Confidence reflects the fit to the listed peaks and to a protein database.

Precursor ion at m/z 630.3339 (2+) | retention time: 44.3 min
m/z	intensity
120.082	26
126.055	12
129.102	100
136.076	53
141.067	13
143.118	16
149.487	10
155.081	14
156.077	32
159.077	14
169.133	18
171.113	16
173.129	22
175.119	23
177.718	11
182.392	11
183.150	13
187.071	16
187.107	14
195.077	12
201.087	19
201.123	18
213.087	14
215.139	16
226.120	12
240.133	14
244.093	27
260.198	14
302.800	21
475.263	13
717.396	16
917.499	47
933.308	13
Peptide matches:
1. ADGVTVELAASAR: 99%
Intensity explained: 23% | Peptide ends: one end was not made by the enzyme | Order taken from the database: A1-D2, T5-V6, E7-L8, A9-A12
Peak annotations: 159.077 a2, 175.119 y1, 187.071 b2, 244.093 b3, 475.263 y5, 717.396 y7, 917.499 y9

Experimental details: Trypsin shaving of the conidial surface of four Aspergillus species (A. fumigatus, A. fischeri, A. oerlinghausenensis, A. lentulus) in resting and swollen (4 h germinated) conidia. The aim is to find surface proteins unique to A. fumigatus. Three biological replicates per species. Sample details: material: conidial surface peptides (trypsin shaving); medium: potato dextrose agar. Proteolysis was carried out with trypsin. Tandem mass spectra were obtained on Q Exactive HF.